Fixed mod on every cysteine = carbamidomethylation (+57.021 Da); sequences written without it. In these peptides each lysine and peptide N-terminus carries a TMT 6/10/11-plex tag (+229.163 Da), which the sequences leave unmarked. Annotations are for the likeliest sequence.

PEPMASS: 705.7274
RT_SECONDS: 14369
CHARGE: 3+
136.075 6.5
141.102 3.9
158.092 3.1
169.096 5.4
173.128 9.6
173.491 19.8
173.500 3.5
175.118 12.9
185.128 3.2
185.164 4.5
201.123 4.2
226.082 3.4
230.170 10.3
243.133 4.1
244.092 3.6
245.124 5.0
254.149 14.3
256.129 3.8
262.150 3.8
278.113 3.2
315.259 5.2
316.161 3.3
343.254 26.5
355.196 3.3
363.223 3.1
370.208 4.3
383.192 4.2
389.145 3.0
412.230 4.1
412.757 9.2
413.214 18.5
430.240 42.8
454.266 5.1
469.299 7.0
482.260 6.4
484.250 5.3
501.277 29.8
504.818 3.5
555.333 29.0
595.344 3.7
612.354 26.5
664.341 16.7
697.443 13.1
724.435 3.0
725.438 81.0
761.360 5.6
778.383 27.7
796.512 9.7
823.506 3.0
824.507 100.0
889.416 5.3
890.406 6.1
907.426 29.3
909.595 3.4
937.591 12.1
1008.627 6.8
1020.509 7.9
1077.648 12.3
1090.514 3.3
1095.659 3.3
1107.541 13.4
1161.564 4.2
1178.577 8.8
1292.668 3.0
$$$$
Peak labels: 175.118 is y(1), 262.150 is y(2), 430.240 is y(4), 501.277 is y(5), 664.341 is y(6), 778.383 is y(7), 907.426 is y(8), 1020.509 is y(9), 1107.541 is y(10), 1178.577 is y(11), 343.254 is b(1), 555.333 is b(3), 612.354 is b(4), 725.438 is b(5), 824.507 is b(6), 937.591 is b(7), 1008.627 is b(8), 1095.659 is b(9), 158.092 is y(1)-NH3, 245.124 is y(2)-NH3, 316.161 is y(3)-NH3, 412.230 is y(4)-H2O, 413.214 is y(4)-NH3, 484.250 is y(5)-NH3, 761.360 is y(7)-NH3, 889.416 is y(8)-H2O, 890.406 is y(8)-NH3, 1090.514 is y(10)-NH3, 1077.648 is b(9)-H2O, 315.259 is a(1), 697.443 is a(5), 796.512 is a(6), 909.595 is a(7), 141.102 is int. AP-CO, 169.096 is int. AP, 173.128 is int. SL-CO, 185.128 is int. IA, 201.123 is int. SL, 226.082 is int. EN-H2O, 243.133 is int. LE, 244.092 is int. EN, 256.129 is int. PAS, 278.113 is int. NY, 383.192 is int. PN[Deamidated]GL, 482.260 is int. PN[Deamidated]GLV, 595.344 is int. PN[Deamidated]GLVI, 136.075 is immonium Y, 230.170 is cleaved tag
First choice: LPN[Deamidated]GLVIASLENYAPASR - 98%
Molecular formula: C92[13C]4H156N23[15N]O29
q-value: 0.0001

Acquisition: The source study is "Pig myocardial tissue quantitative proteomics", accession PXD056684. This one is from Sus scrofa domesticus. Myocardial proteins were digested with trypsin on 30K filters and labelled with TMT10plex. Peptides were separated on a 50 cm C18 nano-column with a 300 min gradient and analysed on an Orbitrap Fusion by DDA with HCD fragmentation. Sample details: strain: Large White; material: myocardial tissue. Enzyme: trypsin. Mass spectrometer: Orbitrap Fusion. Fragmentation method: HCD.